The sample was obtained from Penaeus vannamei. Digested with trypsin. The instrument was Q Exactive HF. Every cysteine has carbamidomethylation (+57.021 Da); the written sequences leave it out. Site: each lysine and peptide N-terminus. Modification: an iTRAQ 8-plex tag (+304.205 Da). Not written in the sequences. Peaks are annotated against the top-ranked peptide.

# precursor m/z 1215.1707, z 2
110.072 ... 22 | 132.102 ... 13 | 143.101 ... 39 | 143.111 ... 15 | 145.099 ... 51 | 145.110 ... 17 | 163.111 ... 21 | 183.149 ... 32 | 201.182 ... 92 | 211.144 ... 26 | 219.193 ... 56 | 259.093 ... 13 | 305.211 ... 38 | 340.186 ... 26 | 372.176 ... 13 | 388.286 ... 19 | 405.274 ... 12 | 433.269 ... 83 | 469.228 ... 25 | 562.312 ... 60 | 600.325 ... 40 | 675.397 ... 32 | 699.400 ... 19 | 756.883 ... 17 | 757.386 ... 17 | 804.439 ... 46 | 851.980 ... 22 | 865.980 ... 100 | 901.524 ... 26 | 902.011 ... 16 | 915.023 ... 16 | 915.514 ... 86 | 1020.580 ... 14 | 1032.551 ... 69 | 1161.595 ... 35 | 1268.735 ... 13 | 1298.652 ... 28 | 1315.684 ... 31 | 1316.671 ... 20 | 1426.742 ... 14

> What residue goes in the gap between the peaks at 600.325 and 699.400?
The step is 99.075; valine (V) has residue mass 99.068 and matches it.

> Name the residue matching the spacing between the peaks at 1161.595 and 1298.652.
They sit 137.057 apart, and that matches histidine (H) (residue mass 137.059).

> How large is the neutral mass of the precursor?
Taking the proton mass 1.00728 off the m/z and then multiplying by 2 gives 2428.327 Da.

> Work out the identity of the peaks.
132.102 y(1)+
600.325 y(5)+
699.400 y(6)+
433.269 b(1)+
562.312 b(2)+
675.397 b(3)+
804.439 b(4)+
1032.551 b(6)+
1161.595 b(7)+
1298.652 b(8)+
865.980 b(9)++
915.514 b(10)++
1020.580 b(12)++
372.176 y(3)-H2O+
405.274 a(1)+
183.149 int(PI-CO)
211.144 int(PI)
259.093 int(EE)
340.186 int(PIE)
469.228 int(PIEE)
110.072 immonium H
305.211 cleaved tag

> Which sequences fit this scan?
QELELDEHKVPIEEL (firm)

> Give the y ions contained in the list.
y1, y5 and y6.